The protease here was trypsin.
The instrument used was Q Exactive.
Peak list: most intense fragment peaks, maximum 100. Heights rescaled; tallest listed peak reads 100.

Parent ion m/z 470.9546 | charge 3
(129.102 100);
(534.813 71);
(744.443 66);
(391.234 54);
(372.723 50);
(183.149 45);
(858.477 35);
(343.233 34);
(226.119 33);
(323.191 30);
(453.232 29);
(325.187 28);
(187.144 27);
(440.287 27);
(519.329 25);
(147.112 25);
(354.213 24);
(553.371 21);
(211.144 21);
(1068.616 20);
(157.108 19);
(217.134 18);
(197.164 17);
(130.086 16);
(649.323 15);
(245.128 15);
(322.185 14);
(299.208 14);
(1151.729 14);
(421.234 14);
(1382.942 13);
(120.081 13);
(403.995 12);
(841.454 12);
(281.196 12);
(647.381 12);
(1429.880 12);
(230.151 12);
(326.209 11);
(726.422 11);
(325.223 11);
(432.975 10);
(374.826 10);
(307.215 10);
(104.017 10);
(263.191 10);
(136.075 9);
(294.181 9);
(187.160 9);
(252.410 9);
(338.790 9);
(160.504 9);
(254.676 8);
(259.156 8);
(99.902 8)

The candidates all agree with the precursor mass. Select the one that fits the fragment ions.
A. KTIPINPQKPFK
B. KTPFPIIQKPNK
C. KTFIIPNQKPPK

A

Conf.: secure
Fragment ions: 129.10 = y1-H2O, 534.81 = y9 2+, 744.44 = y6, 391.23 = y3, 372.72 = y6 2+, 183.15 = int(IP-CO), 858.48 = y7, 343.23 = b3, 226.12 = int(PQ), 325.19 = int(PIN), 440.29 = b4, 519.33 = y4, 147.11 = y1, 354.21 = int(PQK), 553.37 = b5, 211.14 = int(IP), 1068.62 = y9, 217.13 = int(PF-CO), 130.09 = y1-NH3, 245.13 = int(PF), 421.23 = y7-NH3 2+, 120.08 = imm(F), 841.45 = y7-NH3, 647.38 = y5, 230.15 = b2, 326.21 = b3-NH3, 325.22 = b3-H2O, 294.18 = y2